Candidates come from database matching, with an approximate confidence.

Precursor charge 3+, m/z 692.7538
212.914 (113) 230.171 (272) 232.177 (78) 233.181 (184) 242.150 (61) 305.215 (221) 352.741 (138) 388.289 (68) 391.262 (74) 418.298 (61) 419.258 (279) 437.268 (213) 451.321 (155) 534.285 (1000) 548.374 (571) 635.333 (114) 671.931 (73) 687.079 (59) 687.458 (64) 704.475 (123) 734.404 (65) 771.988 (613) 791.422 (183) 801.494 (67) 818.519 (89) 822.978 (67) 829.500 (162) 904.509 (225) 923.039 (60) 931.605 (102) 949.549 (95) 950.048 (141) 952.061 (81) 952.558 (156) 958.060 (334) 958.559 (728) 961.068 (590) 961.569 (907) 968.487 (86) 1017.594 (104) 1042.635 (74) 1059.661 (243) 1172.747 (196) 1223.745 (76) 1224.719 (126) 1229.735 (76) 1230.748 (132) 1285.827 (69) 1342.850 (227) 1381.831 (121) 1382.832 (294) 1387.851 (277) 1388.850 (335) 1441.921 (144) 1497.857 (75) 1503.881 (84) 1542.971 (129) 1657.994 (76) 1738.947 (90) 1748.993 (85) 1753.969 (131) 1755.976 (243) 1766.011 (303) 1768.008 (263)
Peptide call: (tmtpro)-NN(deam)TVGLIQLNRPK(tmtpro) (very high)
Elemental formula: C79[13C]14H160N22[15N]4O26
Theoretical neutral mass: 2075.2348 Da
Organism: Homo sapiens
Observed mass: 2075.240 Da
What each peak is:
212.914 (113)(?) 230.171 (272)(?) 232.177 (78)(?) 233.181 (184)(?) 242.150 (61)(int. IQ) 305.215 (221)(intact tag) 352.741 (138)(y3++) 388.289 (68)(?) 391.262 (74)(a1) 418.298 (61)(?) 419.258 (279)(b1) 437.268 (213)(?) 451.321 (155)(y1) 534.285 (1000)(b2) 548.374 (571)(y2) 635.333 (114)(b3) 671.931 (73)(y9++) 687.079 (59)(precursor-NH3+++) 687.458 (64)(?) 704.475 (123)(y3) 734.404 (65)(b4) 771.988 (613)(y11++) 791.422 (183)(b5) 801.494 (67)(y4-NH3) 818.519 (89)(y4) 822.978 (67)(?) 829.500 (162)(y12++) 904.509 (225)(b6) 923.039 (60)(?) 931.605 (102)(y5) 949.549 (95)(?) 950.048 (141)(?) 952.061 (81)(?) 952.558 (156)(?) 958.060 (334)(?) 958.559 (728)(?) 961.068 (590)(?) 961.569 (907)(?) 968.487 (86)(?) 1017.594 (104)(b7) 1042.635 (74)(y6-NH3) 1059.661 (243)(y6) 1172.747 (196)(y7) 1223.745 (76)(?) 1224.719 (126)(?) 1229.735 (76)(?) 1230.748 (132)(?) 1285.827 (69)(y8) 1342.850 (227)(y9) 1381.831 (121)(?) 1382.832 (294)(?) 1387.851 (277)(?) 1388.850 (335)(?) 1441.921 (144)(y10) 1497.857 (75)(?) 1503.881 (84)(?) 1542.971 (129)(y11) 1657.994 (76)(y12) 1738.947 (90)(?) 1748.993 (85)(?) 1753.969 (131)(?) 1755.976 (243)(?) 1766.011 (303)(?) 1768.008 (263)(?)

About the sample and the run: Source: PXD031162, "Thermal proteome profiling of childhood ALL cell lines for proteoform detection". The analysed material came from Homo sapiens. Recorded for this sample: material: cells; health: childhood B cell precursor acute lymphoblastic leukemia; extract: soluble protein after heat treatment; fraction: 57. The digest was prepared with trypsin. Mass spectrometer Q Exactive HF, fragmentation HCD.